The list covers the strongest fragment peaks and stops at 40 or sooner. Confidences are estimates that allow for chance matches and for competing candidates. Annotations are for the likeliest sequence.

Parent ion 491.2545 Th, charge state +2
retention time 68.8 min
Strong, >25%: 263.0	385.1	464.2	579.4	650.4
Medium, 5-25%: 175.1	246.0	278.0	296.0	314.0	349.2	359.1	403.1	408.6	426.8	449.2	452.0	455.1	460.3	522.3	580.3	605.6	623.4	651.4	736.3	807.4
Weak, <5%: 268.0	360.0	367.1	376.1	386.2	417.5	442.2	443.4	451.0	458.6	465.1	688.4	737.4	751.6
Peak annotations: 175.1 y1 | 246.0 y2 | 314.0 b3-H2O | 359.1 y3 | 360.0 y3 13C | 376.1 y7++ | 385.1 b4-H2O | 386.2 b4-H2O 13C | 403.1 b4 | 426.8 y8++ | 442.2 b5-H2O | 460.3 b5 | 522.3 y4 | 579.4 y5 | 580.3 y5 13C | 650.4 y6 | 651.4 y6 13C | 736.3 b7 | 737.4 b7 13C | 807.4 b8
Putative peptide: [Acetyl]-STTAGYLAR (near certain, 99%)
Molecular formula: C42H68N12O15
Calculated mass: 980.4927 Da
Precursor error: +1.8 ppm
Share of listed intensity explained: 64%
Backbone bonds with an ion: 8 of 8
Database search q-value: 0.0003
Source protein: NADH dehydrogenase [ubiquinone] 1 beta subcomplex subunit 9 (LOC123166843, A0A1D6CQ74)
Position in protein: 2-10
Precursor neutral mass: 980.494 Da

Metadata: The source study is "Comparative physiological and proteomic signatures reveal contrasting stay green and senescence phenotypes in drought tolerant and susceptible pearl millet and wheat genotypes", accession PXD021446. Organisms in this study: Triticum aestivum and [Pennisetum] glaucum subsp. monodii. The sample: extract: total protein, SDS-PAGE pre-fractionated, in-gel tryptic digest. Enzyme: trypsin. Fragmentation: CID; instrument: LTQ Orbitrap Elite. Expect fragment mass errors of up to 0.5 m/z.